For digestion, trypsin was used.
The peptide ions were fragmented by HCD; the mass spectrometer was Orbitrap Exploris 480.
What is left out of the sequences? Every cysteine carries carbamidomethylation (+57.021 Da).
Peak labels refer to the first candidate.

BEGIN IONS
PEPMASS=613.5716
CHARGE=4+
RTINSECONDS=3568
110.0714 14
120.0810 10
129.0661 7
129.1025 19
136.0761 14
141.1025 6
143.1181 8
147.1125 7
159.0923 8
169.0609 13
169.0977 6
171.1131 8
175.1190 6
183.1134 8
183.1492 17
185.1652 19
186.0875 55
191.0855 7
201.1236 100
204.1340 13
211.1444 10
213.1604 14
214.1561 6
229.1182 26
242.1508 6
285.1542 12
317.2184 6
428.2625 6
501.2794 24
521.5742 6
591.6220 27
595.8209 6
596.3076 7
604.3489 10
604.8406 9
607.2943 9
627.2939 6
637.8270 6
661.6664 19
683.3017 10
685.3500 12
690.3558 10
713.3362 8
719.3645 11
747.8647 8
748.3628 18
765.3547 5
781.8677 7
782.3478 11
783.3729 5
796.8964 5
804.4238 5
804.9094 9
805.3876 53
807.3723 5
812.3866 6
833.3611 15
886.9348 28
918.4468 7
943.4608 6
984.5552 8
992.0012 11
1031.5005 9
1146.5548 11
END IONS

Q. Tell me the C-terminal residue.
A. R, that is, arginine.

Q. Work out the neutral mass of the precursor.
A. It comes to 2450.257 Da, via (m/z − 1.00728) × 4.

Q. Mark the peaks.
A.
175.1190,y1 +R
501.2794,y4 +PQT
833.3611,y7 +GCD
713.3362,y13 2+
781.8677,y14 2+ +H
521.5742,y14 3+
886.9348,y16 2+ +PI
591.6220,y16 3+
943.4608,y17 2+ +L
992.0012,y18 2+ +P
661.6664,y18 3+
685.3500,y19 3+ +A
186.0875,b2 +GQ
285.1542,b3 +V
169.0609,b2-NH3
110.0714,imm. H

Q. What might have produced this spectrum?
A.
* GQVLAPLPIHGVADHLGCDPQTR	0.99